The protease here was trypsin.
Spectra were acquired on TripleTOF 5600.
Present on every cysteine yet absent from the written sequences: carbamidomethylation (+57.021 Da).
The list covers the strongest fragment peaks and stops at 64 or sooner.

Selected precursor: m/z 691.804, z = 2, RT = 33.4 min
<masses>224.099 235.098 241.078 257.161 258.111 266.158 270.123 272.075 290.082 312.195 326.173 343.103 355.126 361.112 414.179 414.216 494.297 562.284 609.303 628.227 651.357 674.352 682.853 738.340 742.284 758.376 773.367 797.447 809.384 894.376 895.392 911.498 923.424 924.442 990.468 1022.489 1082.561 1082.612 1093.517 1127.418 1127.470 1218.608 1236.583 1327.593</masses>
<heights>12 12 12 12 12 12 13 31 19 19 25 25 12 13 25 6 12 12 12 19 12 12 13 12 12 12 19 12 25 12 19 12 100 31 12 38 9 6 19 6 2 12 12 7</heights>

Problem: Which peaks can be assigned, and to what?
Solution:
  923.424 y8
  1022.489 y9
  272.075 b2-H2O
  343.103 b3-H2O
  809.384 y7
  290.082 b2
  1093.517 y10
  361.112 b3
  257.161 y2-NH3
  609.303 y5
  738.340 y6

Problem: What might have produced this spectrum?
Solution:
1) ECAVNAEDGYVR	secure

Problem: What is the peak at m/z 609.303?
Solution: m/z 609.303 is labelled y5, which refers to the last 5 residues (DGYVR), charge 1+.